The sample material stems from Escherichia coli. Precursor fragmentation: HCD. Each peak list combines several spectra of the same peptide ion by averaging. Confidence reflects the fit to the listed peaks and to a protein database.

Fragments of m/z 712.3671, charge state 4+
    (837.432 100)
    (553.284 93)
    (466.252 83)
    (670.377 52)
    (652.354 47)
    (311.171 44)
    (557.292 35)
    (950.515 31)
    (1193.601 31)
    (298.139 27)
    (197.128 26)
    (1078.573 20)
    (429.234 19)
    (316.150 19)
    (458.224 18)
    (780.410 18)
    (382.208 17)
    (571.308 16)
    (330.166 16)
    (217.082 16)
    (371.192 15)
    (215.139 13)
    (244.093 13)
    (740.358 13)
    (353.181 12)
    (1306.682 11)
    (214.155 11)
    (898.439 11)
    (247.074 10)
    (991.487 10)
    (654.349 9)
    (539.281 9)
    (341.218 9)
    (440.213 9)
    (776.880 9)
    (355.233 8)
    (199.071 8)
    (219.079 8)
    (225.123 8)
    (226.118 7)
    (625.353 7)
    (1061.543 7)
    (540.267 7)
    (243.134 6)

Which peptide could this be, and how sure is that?
VSELQIPVNAGSVDMLDQLGQVSPGHR
Confidence in the match: 99%

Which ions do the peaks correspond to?
837.432: y8, 553.284: y5, 466.252: y4, 670.377: b6, 652.354: y6, 311.171: int(PVN), 557.292: b5, 950.515: y9, 1193.601: y11, 298.139: b3-H2O, 197.128: int(PV), 1078.573: y10, 429.234: b4, 316.150: b3, 458.224: int(SELQ), 780.410: y7, 382.208: int(PVNA), 330.166: int(SEL), 217.082: int(SE), 371.192: int(ELQ), 215.139: int(EL-CO), 244.093: int(DQ), 353.181: int(ELQ-H2O), 1306.682: y12, 898.439: y17++, 247.074: int(DM), 539.281: b5-H2O, 776.880: y14++, 355.233: int(LQI), 199.071: int(SE-H2O), 219.079: int(DM-CO), 225.123: int(EL-H2O), 1061.543: y10-NH3, 540.267: b5-NH3, 243.134: int(EL)

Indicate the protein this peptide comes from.
Diaminopimelate decarboxylase (lysA, P00861), residues 112 to 138.

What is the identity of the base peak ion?
The signal at m/z 837.432 is annotated y8: the last 8 residues (GQVSPGHR), charge 1+.